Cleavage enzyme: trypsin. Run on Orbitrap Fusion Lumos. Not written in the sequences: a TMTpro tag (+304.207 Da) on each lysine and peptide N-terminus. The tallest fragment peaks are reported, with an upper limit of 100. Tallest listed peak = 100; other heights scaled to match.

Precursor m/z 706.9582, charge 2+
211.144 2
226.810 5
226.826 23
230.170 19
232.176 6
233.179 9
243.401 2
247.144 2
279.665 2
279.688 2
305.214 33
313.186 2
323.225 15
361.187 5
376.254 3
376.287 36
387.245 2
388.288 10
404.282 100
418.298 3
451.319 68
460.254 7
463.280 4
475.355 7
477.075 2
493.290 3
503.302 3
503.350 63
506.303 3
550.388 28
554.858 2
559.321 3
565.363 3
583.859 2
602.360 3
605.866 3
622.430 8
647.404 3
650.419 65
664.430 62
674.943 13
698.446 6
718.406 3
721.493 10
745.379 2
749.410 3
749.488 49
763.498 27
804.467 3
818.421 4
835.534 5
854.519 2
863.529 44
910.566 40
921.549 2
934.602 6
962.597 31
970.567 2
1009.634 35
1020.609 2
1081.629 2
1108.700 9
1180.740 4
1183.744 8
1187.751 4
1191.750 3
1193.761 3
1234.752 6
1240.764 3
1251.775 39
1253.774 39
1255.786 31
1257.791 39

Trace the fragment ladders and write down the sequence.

The precursor sits at m/z 706.9582 with charge 2+, so the neutral mass is 1411.902 Da.

y ions: C-terminus first, starting mass water plus a proton (19.018):
y1 451.319: +432.301 = K(+304.21)
y2 550.388: +99.069 = V
y3 664.430: +114.042 = N
y4 763.498: +99.068 = V
y5 910.566: +147.068 = F
y6 1009.634: +99.068 = V
Spacing between the final y ion and MH+: 403.28 = V with the terminal +304.21

With a proton (1.007) as the starting point, the b ladder from the N-terminus reads:
b1 404.282: +403.275 = V with the terminal +304.21
b2 503.350: +99.068 = V
b3 650.419: +147.069 = F
b4 749.488: +99.069 = V
b5 863.529: +114.041 = N
b6 962.597: +99.068 = V
Gap from the last b ion to MH+ - H2O: 432.30 = K(+304.21)

The peptide assignment is VVFVNVK, for which the calculated mass is 1411.905 Da.

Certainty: almost certain, 99%
Marked peaks: {"451.319": "y1", "550.388": "y2", "664.430": "y3", "763.498": "y4", "910.566": "y5", "1009.634": "y6", "404.282": "b1", "503.350": "b2", "650.419": "b3", "749.488": "b4", "863.529": "b5", "962.597": "b6", "647.404": "y3-NH3", "376.287": "a1", "475.355": "a2", "721.493": "a4", "835.534": "a5", "934.602": "a6", "698.446": "p-NH3++", "247.144": "internal VF", "313.186": "internal VNV", "361.187": "internal FVN", "460.254": "internal VFVN", "305.214": "cleaved tag"}